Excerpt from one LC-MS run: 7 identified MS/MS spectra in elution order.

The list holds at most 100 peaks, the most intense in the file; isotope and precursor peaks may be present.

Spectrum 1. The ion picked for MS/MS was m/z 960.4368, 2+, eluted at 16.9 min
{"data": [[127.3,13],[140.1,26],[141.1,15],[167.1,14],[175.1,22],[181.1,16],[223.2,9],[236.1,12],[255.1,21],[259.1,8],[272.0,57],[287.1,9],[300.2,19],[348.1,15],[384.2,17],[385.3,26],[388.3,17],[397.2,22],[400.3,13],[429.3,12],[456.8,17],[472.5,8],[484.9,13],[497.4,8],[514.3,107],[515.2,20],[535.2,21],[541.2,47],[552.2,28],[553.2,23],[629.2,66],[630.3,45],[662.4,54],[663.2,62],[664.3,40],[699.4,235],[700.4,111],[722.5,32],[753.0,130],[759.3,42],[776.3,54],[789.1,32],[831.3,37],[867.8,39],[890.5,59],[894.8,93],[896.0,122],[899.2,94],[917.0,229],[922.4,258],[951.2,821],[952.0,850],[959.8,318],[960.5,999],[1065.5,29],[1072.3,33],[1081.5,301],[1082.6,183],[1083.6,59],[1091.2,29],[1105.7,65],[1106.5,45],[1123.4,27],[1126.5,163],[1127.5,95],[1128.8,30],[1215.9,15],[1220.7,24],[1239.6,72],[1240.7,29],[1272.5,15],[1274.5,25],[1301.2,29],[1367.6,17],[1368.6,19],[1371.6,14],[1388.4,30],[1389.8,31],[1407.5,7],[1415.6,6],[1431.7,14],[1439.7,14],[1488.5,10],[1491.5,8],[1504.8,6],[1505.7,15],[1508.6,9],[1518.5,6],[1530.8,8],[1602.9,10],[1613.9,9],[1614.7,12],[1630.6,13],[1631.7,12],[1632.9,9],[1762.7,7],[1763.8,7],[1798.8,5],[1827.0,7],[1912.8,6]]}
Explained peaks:
y1 +R 175.1
y3 +IP 385.3
y4 +E 514.3
y5 +D 629.2
y7 +SD 831.3
y10 +HSA 1126.5
y11 +I 1239.6
y13^2 +HQ 753.0
y17^2 896.0
b4 300.2
b6 +DH 552.2
y2-NH3 255.1
b5-H2O 397.2
b6-NH3 535.2
b7-NH3 663.2
b8-NH3 776.3
b14-NH3 1388.4
prec-H2O^2 951.2
y4 isotope 515.2
y10 isotope 1127.5
y11 isotope 1240.7
Ranked matches:
- QGGGDHQIHSASDDEIPR with an M+1 precursor, probability 98%
Intensity explained: 28%
Neutral mass: 1918.859 Da (M+1 peak)

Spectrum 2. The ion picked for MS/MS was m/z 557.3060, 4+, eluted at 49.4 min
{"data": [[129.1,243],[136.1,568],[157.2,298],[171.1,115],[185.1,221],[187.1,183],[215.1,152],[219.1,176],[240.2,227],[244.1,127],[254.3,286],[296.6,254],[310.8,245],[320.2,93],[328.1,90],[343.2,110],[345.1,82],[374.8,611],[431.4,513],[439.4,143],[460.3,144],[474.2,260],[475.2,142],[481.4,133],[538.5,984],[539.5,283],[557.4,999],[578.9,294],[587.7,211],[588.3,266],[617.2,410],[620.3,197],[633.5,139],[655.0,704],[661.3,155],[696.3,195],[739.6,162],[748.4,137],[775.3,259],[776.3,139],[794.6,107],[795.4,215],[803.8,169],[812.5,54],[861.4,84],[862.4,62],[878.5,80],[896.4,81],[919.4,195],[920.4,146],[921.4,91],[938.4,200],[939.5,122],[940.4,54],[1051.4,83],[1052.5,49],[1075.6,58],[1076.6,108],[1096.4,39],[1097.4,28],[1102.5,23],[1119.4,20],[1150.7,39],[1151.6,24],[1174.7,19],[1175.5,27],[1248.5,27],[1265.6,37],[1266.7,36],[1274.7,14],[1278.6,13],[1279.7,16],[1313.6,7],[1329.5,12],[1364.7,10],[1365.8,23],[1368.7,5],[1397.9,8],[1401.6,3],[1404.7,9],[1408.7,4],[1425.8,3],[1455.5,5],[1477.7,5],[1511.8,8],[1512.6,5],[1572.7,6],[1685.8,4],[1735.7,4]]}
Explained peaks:
y5 661.3
y6 +N 775.3
y7 +Y 938.4
y8 +L 1051.4
y9 +V 1150.7
y10 +D 1265.6
y10^2 633.5
y11 +V 1364.7
y12 +L 1477.7
y12^2 739.6
y13^2 +Q 803.8
b4^2 254.3
b5 +I 620.3
b5^2 310.8
b6 +Q 748.4
b6^2 374.8
b7 +L 861.4
b7^2 431.4
b9 +VD 1075.6
b9^2 538.5
b10 +V 1174.7
b10^2 588.3
y10-NH3 1248.5
y13-H2O^2 794.6
b10-H2O^2 578.9
imm(Y) 136.1
y6 isotope 776.3
y7 isotope 939.5
y8 isotope 1052.5
y9 isotope 1151.6
y10 isotope 1266.7
Ranked matches:
- HRNVIQLVDVLYNEEKQK with an M+1 precursor, probability 98%
Intensity explained: 45%
Neutral mass: 2225.195 Da (M+1 peak)

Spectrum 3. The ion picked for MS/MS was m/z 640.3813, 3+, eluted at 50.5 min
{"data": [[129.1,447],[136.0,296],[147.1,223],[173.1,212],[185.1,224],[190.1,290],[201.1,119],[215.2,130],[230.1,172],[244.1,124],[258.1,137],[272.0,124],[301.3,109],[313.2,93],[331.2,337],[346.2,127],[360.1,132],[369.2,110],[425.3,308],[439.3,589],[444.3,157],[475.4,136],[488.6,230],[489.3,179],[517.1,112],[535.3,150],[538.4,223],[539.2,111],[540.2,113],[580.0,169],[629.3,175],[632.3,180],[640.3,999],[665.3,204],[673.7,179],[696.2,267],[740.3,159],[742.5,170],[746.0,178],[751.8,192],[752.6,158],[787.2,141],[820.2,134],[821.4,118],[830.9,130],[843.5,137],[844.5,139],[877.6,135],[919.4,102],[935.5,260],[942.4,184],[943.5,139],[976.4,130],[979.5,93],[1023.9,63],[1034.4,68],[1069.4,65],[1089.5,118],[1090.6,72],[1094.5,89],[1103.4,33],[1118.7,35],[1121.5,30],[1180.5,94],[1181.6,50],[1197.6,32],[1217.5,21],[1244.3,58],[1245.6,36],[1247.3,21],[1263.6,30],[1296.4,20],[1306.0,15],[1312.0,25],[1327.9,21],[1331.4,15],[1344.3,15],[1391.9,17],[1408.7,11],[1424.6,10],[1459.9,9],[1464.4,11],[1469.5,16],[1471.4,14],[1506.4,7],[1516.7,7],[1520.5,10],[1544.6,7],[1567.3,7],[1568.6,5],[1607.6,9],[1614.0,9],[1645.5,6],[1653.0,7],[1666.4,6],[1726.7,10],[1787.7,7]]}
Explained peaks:
y1 +K 147.1
y3 +AQ 346.2
y4^2 +L 230.1
y6 +GL 629.3
y7 +L 742.5
y8 +T 843.5
y9 +V 942.4
b2 +AI 185.1
b7 740.3
b8^2 +H 439.3
b9 +V 976.4
b9^2 488.6
b10^2 +V 538.4
b13^2 +TLG 673.7
b14 +L 1459.9
b15^2 +L 787.2
y1-H2O 129.1
y2-NH3 258.1
b11-H2O^2 580.0
a3 313.2
b8 or b17-H2O^2 877.6
y9 isotope 943.5
Ranked matches:
- AIRLNDGHVVTLGLLAQK with an M+1 precursor, probability 99%
Intensity explained: 36%
Neutral mass: 1918.122 Da (M+1 peak)

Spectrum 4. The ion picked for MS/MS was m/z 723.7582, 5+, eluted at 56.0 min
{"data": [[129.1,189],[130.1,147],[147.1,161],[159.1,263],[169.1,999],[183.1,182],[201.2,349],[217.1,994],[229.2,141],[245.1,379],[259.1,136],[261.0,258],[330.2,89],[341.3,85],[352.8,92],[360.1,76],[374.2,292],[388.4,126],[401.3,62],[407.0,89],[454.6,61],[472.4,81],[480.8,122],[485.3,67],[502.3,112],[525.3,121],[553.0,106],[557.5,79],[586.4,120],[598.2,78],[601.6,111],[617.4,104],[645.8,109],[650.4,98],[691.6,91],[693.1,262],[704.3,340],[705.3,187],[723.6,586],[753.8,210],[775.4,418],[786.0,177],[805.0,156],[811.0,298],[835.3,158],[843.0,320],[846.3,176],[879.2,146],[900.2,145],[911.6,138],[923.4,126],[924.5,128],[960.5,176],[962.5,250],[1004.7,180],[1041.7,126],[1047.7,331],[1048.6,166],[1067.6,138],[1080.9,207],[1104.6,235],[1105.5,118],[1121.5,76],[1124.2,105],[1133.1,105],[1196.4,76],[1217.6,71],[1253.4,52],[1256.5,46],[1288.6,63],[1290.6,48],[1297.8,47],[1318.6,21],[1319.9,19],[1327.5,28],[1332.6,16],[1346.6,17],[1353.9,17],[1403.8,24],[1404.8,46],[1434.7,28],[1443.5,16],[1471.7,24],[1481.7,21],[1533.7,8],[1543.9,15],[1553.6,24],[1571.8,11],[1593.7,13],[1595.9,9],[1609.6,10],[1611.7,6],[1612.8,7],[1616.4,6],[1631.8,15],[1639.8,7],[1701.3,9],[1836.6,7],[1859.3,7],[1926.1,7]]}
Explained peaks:
y1 +K 147.1
y3 +NI 374.2
y4 +K 502.3
y5 +D 617.4
y6 +S 704.3
y6^2 352.8
y7 +A 775.4
y7^2 388.4
y8 +A 846.3
y9 +N 960.5
y9^2 480.8
y11 +SG 1104.6
y11^2 553.0
y12 +I 1217.6
y13 +W 1403.8
y15^2 +HE 835.3
y16^2 +S 879.2
y16^3 586.4
y27^3 1004.7
y28^3 +E 1047.7
b2 +LM 245.1
b23^2 1327.5
y1-H2O 129.1
y4-NH3 485.3
a2 217.1
b24^3 or y25^3 923.4
imm(W) 159.1
y6 isotope 705.3
Ranked matches:
- LMEVEQDQRITAEEAISHEWISGNAASDKNIK with an M+2 precursor, probability 98%
Intensity explained: 42%
Species: Mus musculus
Neutral mass: 3613.755 Da (M+2 peak)

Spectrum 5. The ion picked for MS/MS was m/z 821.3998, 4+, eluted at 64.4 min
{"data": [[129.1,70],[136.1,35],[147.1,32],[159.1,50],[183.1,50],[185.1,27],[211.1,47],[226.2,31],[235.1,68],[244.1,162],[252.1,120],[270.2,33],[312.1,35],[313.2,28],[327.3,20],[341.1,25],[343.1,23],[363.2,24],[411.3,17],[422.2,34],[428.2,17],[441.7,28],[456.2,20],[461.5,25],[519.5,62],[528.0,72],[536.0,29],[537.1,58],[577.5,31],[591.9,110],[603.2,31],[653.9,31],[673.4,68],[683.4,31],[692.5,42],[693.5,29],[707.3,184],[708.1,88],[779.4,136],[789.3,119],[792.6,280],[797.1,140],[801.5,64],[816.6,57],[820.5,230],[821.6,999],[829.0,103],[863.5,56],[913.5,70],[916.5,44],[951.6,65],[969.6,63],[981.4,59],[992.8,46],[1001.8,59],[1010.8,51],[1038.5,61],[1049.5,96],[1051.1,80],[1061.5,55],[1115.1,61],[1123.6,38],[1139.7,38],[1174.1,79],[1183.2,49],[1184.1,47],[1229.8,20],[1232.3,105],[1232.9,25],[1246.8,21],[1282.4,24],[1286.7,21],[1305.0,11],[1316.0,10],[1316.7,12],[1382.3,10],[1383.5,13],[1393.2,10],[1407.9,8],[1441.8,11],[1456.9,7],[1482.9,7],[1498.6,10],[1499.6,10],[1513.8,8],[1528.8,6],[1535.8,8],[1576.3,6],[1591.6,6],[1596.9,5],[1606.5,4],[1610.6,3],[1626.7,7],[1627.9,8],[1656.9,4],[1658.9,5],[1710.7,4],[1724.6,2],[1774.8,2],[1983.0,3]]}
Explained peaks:
y1 +K 147.1
y2 +P 244.1
y7^2 441.7
y8 +V 981.4
y9 +G 1038.5
y10^2 +D 577.5
y11 +E 1282.4
y12 +T 1383.5
y12^2 692.5
y13 +D 1498.6
y14 +Q 1626.7
y15^2 +V 863.5
y17^2 +IV 969.6
y18^2 +Y 1051.1
y19^2 +Q 1115.1
y21^2 +PH 1232.3
y28^3 1049.5
b2 +HN 252.1
b4 +GI 422.2
b5 +D 537.1
b7 +GL 707.3
b10^2 +IPH 528.0
b11^2 +Q 591.9
b12^2 +Y 673.4
b14^2 +IV 779.4
b15 +V 1656.9
b15^2 829.0
b25^2 1393.2
y1-H2O 129.1
y2-H2O 226.2
y6-H3PO4^2 343.1
y14-H3PO4 1528.8
y15-H3PO4 1627.9
y25-H3PO4^2 1382.3
b2-NH3 235.1
b13-NH3 1441.8
b18-H2O 1983.0
y21-H3PO4^3 or y20^3 789.3
prec-H3PO4^4 797.1
imm(Y) 136.1
b7 isotope 708.1
y13 isotope 1499.6
Ranked matches:
- HNGIDGLIPHQYIVVQDTEDGVVERSS(ph)PK, probability 95%
- HNGIDGLIPHQYIVVQDTEDGVVERS(ph)SPK, probability 5%
Localization is not certain.
Mass error: -0.5 ppm
Intensity explained: 44%
Species: Mus musculus
Neutral mass: 3281.570 Da

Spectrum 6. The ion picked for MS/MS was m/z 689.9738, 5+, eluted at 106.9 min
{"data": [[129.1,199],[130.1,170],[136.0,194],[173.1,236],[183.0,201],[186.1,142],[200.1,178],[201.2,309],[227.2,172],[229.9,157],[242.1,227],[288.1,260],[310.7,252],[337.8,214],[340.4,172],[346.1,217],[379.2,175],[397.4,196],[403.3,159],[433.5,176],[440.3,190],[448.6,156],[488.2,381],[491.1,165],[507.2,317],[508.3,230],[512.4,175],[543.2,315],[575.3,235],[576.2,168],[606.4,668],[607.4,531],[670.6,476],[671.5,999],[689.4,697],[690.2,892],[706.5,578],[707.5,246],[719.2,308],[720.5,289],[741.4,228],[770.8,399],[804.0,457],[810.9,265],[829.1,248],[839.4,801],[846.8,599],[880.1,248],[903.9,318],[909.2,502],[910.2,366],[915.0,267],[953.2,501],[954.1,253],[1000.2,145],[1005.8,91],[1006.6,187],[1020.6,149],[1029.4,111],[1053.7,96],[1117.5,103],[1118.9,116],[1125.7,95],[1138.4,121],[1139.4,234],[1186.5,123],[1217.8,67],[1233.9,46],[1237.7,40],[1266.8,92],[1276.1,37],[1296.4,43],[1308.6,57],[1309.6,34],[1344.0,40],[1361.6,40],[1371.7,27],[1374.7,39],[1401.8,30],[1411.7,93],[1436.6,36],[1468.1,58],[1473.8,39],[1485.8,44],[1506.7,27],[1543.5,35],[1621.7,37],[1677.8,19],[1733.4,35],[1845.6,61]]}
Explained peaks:
y2 +LR 288.1
y4 +EA 488.2
y9^2 543.2
y12 +AQQ 1411.7
y12^2 706.5
y13^2 +Q 770.8
y19^3 741.4
y22^3 +EDA 846.8
y23^3 +T 880.1
y24^3 +S 909.2
b2 +LQ 242.1
b3 +H 379.2
b4 +Q 507.2
b5^2 +L 310.7
b6 +V 719.2
b14^2 804.0
b15 +A 1677.8
b15^2 839.4
b27^2 1543.5
b27^3 1029.4
b13-H2O 1473.8
b17^2 or b25^3 953.2
Ranked matches:
- LQHQLVSTEDALRDALNQAQQVERLVEALR with an M+2 precursor, probability 90%
Intensity explained: 34%
Neutral mass: 3444.833 Da (M+2 peak)

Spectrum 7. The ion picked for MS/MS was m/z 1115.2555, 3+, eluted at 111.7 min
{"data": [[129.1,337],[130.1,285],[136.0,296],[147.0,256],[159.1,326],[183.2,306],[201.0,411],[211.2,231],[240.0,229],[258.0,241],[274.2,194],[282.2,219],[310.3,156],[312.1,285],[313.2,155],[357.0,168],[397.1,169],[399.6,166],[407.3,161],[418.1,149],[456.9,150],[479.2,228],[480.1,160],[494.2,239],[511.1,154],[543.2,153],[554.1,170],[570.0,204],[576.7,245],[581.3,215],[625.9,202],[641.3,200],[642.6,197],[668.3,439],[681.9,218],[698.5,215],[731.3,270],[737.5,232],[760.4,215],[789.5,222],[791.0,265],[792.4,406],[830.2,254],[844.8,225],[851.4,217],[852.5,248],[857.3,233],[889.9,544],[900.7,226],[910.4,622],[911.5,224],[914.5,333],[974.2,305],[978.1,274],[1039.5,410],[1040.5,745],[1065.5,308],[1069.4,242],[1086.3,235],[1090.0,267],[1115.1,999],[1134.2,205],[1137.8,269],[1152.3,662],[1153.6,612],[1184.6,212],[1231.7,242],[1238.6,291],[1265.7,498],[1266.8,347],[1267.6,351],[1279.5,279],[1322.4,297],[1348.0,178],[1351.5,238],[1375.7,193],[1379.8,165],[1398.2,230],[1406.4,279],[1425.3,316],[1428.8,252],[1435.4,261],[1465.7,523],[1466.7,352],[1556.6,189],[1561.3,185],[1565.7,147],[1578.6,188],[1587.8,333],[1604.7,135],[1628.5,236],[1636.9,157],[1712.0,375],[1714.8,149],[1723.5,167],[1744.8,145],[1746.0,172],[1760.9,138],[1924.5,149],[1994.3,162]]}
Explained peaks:
y1 +K 147.0
y3 +FL 407.3
y4 +S 494.2
y5 +S 581.3
y6 +S 668.3
y8 +NQ 910.4
y9 +E 1039.5
y10^2 +L 576.7
y11 +I 1265.7
y13 +SI 1465.7
y23^3 851.4
y25^2 +QA 1375.7
b2 +VT 201.0
b4 +YD 479.2
b12^2 681.9
b14^2 +SQ 789.5
b16^2 +VT 889.9
b21^2 1152.3
imm(Y) 136.0
y8 isotope 911.5
y11 isotope 1266.8
y13 isotope 1466.7
Ranked matches:
- VTYDIQASLQKDSQVTVSIILENQSSSFLK with an M+2 precursor, probability 90%
- VTYDIQASLQKDSQVTVSIILEN(deam)QSSSFLK with an M+1 precursor, probability 5%
The extra dalton could be deamidation or an isotope peak.
Intensity explained: 28%
Species: Mus musculus
Neutral mass: 3342.745 Da (M+2 peak)

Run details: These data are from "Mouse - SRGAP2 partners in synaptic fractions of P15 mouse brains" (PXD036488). The sample is from Mus musculus. Synaptic membranes were prepared by subcellular fractionation and solubilised in CHAPS, then co-immunoprecipitated with antibody cross-linked to protein G magnetic beads. Proteins were digested on the beads with trypsin/LysC and desalted on C18 StageTips. LC-MS/MS was run on an Orbitrap Fusion. Sample details: strain: Swiss; material: brain synaptic membrane fraction; time: postnatal day 15; extract: co-immunoprecipitation, on-bead tryptic digest. Peptides were generated by digestion with trypsin. MS2 spectra: HCD, acquired on Orbitrap Fusion. Low-resolution MS/MS; allow 0.5 m/z on fragment masses.